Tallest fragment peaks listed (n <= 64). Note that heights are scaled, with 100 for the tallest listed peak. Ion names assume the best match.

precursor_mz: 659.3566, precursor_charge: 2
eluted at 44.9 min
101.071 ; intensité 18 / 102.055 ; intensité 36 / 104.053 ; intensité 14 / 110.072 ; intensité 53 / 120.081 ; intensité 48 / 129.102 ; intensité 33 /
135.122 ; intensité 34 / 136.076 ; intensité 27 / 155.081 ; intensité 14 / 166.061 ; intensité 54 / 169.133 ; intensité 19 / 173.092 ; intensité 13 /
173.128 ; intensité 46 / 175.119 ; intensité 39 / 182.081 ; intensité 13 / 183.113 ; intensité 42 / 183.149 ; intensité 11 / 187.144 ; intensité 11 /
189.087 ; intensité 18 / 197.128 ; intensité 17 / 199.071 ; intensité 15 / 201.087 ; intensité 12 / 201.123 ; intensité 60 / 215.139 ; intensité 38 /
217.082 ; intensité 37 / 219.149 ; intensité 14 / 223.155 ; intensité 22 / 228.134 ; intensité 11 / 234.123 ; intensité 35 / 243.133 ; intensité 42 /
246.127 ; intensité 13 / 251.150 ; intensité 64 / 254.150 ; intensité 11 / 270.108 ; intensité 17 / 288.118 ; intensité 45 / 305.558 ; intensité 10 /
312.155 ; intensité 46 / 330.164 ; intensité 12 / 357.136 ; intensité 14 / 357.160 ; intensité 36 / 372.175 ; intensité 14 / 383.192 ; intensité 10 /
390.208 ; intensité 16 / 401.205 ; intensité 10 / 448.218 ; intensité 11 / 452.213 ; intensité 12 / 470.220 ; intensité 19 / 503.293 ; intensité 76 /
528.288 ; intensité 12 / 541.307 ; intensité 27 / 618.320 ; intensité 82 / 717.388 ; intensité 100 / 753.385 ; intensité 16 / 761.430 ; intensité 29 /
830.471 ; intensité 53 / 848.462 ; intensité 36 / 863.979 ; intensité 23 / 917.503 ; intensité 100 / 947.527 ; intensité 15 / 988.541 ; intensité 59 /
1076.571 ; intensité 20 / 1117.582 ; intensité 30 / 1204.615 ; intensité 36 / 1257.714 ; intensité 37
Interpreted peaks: 175.119 y1 | 390.208 y3 | 503.293 y4 | 618.320 y5 | 717.388 y6 | 830.471 y7 | 917.503 y8 | 988.541 y9 | 1117.582 y10 | 1204.615 y11 | 201.123 b2 | 330.164 b3 | 401.205 b4 | 183.113 b2-H2O | 312.155 b3-H2O | 383.192 b4-H2O | 470.220 b5-H2O | 173.128 a2 | 173.092 internal EA-CO | 189.087 internal SE-CO | 199.071 internal SE-H2O | 201.087 internal EA | 217.082 internal SE | 228.134 internal LN | 270.108 internal SEA-H2O | 288.118 internal SEA | 102.055 immonium E
Call: ISEASLVDLNTR, probability 99%
Chemical formula: C55H96N16O21; Error: +3.8 ppm; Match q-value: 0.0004; Source protein: Mitochondrial amidoxime reducing component 2 (Mtarc2, Q922Q1); Position in protein: 217-228; Observed mass: 1316.699 Da; Order not shown by the fragments: N10-T11

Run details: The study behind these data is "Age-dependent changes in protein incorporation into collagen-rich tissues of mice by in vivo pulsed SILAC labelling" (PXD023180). Organism(s): Mus musculus. Conditions of this sample: treatment: pulsed SILAC heavy lysine diet. Peptides were produced with trypsin as the protease. Fragmentation method: HCD.